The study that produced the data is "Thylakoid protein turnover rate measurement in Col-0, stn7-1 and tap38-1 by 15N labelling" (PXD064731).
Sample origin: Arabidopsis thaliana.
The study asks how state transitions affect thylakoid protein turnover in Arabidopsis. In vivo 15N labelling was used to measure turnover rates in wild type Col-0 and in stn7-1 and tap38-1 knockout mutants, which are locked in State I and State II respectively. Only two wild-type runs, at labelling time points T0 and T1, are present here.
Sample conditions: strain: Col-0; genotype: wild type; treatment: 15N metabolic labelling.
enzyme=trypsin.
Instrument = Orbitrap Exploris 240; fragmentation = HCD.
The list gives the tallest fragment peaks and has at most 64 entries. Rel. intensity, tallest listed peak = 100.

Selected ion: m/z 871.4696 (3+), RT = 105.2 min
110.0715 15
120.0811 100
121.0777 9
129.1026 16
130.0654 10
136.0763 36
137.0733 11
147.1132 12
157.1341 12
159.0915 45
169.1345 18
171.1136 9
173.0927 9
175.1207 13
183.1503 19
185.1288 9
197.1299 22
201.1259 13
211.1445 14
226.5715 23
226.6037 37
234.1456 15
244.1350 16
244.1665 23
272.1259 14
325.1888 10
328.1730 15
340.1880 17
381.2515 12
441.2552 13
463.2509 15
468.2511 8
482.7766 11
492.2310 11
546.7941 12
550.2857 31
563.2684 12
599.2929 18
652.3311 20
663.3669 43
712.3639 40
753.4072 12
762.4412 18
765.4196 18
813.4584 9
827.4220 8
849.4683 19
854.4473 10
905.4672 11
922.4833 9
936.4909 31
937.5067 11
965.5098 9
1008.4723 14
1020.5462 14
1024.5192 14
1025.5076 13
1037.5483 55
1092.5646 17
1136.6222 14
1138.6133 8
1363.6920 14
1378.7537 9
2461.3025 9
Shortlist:
1. N(+0.98)GVPVMLPTNPIELVTSSVLSTQSK - 98%
PTMs: deamidation on N1 | Share of listed intensity explained: 39% | Cleavages seen: 17 of 24 | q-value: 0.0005 | Order not fixed by the main ion series: N1-V3, P4-V5, P8-N10, P11-I12, T22-Q23
Assigned peaks:
110.0715 15 none
120.0811 100 none
121.0777 9 none
129.1026 16 y1-H2O
130.0654 10 none
136.0763 36 none
137.0733 11 none
147.1132 12 y1
157.1341 12 none
159.0915 45 none
169.1345 18 none
171.1136 9 none
173.0927 9 y3-NH3++
175.1207 13 none
183.1503 19 none
185.1288 9 none
197.1299 22 none
201.1259 13 none
211.1445 14 none
226.5715 23 none
226.6037 37 none
234.1456 15 y2
244.1350 16 none
244.1665 23 none
272.1259 14 b3
325.1888 10 int(NPI)
328.1730 15 none
340.1880 17 int(PIE)
381.2515 12 none
441.2552 13 int(PVML)
463.2509 15 y4
468.2511 8 b5
482.7766 11 none
492.2310 11 none
546.7941 12 none
550.2857 31 y5
563.2684 12 none
599.2929 18 b6
652.3311 20 int(PTNPIE)
663.3669 43 y6
712.3639 40 b7
753.4072 12 none
762.4412 18 y7
765.4196 18 none
813.4584 9 none
827.4220 8 none
849.4683 19 y8
854.4473 10 none
905.4672 11 none
922.4833 9 none
936.4909 31 y9
937.5067 11 none
965.5098 9 none
1008.4723 14 none
1020.5462 14 none
1024.5192 14 b10
1025.5076 13 none
1037.5483 55 y10
1092.5646 17 none
1136.6222 14 y11
1138.6133 8 none
1363.6920 14 b13
1378.7537 9 y13
2461.3025 9 none